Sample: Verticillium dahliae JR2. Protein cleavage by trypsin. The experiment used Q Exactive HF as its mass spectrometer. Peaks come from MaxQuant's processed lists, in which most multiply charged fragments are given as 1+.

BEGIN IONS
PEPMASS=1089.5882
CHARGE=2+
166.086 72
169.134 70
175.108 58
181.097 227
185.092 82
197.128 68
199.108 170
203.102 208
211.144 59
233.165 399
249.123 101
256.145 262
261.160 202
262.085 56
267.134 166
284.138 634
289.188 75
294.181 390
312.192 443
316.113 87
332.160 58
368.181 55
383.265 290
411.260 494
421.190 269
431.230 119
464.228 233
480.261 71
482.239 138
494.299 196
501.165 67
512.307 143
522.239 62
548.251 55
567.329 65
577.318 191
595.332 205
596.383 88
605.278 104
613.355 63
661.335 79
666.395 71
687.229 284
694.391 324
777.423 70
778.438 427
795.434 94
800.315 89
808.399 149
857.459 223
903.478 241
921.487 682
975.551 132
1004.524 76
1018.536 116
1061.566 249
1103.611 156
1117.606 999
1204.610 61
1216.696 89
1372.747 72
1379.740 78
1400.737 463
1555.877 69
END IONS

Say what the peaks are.
- y(1)+ +F, 166.09
- y(2)+ +T, 267.13
- y(3)+ +T, 368.18
- y(7)+, 778.44
- y(9)+ +PW, 1061.57
- y(14)+, 1555.88
- b(2)+ +FI, 261.16
- b(3)+ +C[+57.0215], 421.19
- b(4)+ +T, 522.24
- b(7)+ +TGK, 808.40
- b(8)+ +L, 921.49
- b(9)+ +P, 1018.54
- b(10)+ +V, 1117.61
- b(12)+ +PW, 1400.74
- y(2)-H2O+, 249.12
- b(5)-H2O+, 605.28
- b(8)-H2O+, 903.48
- a(2)+, 233.17
- a(12)+, 1372.75
- internal-PVP, 294.18
- internal-PTL, 312.19
- internal-PTLV, 411.26
- internal-PVPW, 480.26
- internal-PWPT, 482.24
- internal-PTLVT, 512.31
- internal-PTLVTT, 613.36
- internal-PWPTLV, 694.39

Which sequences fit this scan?
FIC[+57.0215]TTGKLPVPWPTLVTTF, probability 99%

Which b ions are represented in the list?
b2, b3, b4, b7, b8, b9, b10 and b12.